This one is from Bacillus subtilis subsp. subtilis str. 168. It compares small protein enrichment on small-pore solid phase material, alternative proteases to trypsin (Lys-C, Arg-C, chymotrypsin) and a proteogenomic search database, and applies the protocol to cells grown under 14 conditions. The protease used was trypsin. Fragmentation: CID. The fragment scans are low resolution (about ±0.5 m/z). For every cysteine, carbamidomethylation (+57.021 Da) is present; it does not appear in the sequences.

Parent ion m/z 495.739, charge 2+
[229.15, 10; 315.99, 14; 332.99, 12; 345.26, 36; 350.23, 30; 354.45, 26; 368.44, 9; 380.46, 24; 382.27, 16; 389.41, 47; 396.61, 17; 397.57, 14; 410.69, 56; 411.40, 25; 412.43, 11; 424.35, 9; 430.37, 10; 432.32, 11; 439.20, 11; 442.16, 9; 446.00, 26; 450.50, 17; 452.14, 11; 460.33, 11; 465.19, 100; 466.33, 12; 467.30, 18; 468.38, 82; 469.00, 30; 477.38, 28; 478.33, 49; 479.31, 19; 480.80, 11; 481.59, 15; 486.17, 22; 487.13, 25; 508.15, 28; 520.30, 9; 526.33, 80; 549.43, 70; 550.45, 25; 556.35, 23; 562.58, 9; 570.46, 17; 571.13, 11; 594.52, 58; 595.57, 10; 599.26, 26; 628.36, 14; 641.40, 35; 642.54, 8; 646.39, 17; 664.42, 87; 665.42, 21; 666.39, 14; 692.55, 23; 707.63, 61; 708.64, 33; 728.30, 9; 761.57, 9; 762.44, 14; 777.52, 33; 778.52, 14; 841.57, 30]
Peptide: LDPSIDSLM (almost certain, 99%)
Mods: none
Formula: C42H71N9O16S
Calculated monoisotopic mass: 989.4739 Da
Explained intensity: 20%
Bond coverage: 5 of 8
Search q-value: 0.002
Species: Bacillus subtilis
Specificity: one end was not made by the enzyme
Order taken from the database: L1-D2, P3-I5
Ion assignments: 350.23 y3, 465.19 y4, 762.44 y7, 229.15 b2, 526.33 b5, 641.40 b6, 728.30 b7, 841.57 b8, 466.33 y4 M+1, 642.54 b6 M+1